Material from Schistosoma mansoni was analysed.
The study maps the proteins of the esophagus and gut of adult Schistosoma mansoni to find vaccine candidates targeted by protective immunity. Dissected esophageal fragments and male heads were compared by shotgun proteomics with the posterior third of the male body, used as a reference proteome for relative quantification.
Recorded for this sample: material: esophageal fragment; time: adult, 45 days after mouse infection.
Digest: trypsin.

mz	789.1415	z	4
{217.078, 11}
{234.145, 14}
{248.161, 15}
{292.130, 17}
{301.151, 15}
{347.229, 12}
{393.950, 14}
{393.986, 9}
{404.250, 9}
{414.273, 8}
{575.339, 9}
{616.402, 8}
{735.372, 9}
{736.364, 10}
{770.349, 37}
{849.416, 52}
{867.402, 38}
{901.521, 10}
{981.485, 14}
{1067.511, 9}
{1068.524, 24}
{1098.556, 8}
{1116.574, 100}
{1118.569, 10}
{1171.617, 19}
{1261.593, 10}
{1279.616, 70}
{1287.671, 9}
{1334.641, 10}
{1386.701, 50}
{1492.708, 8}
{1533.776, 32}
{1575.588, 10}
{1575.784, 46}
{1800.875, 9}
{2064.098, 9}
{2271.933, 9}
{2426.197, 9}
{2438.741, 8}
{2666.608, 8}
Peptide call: AISEYQQLANHVGLHSASMPGINC[+57.0215]LDISK [0.90]
Calculated mass: 3152.5383 Da | Precursor mass error: -0.4 ppm | Matched intensity: 29% | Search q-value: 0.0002 | Protein: Pre-mRNA-processing factor 19 (A0A5K4F9L9) | Taxon: Schistosoma mansoni | Precursor neutral mass: 3152.537 Da
Ion assignments:
{217.078, 11} (n/a)
{234.145, 14} (y2)
{248.161, 15} (n/a)
{292.130, 17} (n/a)
{301.151, 15} (n/a)
{347.229, 12} (y3)
{393.950, 14} (n/a)
{393.986, 9} (n/a)
{404.250, 9} (n/a)
{414.273, 8} (n/a)
{575.339, 9} (y5)
{616.402, 8} (n/a)
{735.372, 9} (y6)
{736.364, 10} (n/a)
{770.349, 37} (n/a)
{849.416, 52} (y7)
{867.402, 38} (n/a)
{901.521, 10} (n/a)
{981.485, 14} (n/a)
{1067.511, 9} (n/a)
{1068.524, 24} (n/a)
{1098.556, 8} (y10-H2O)
{1116.574, 100} (y10)
{1118.569, 10} (n/a)
{1171.617, 19} (n/a)
{1261.593, 10} (n/a)
{1279.616, 70} (n/a)
{1287.671, 9} (n/a)
{1334.641, 10} (y12)
{1386.701, 50} (n/a)
{1492.708, 8} (y14)
{1533.776, 32} (n/a)
{1575.588, 10} (n/a)
{1575.784, 46} (n/a)
{1800.875, 9} (n/a)
{2064.098, 9} (n/a)
{2271.933, 9} (n/a)
{2426.197, 9} (n/a)
{2438.741, 8} (n/a)
{2666.608, 8} (n/a)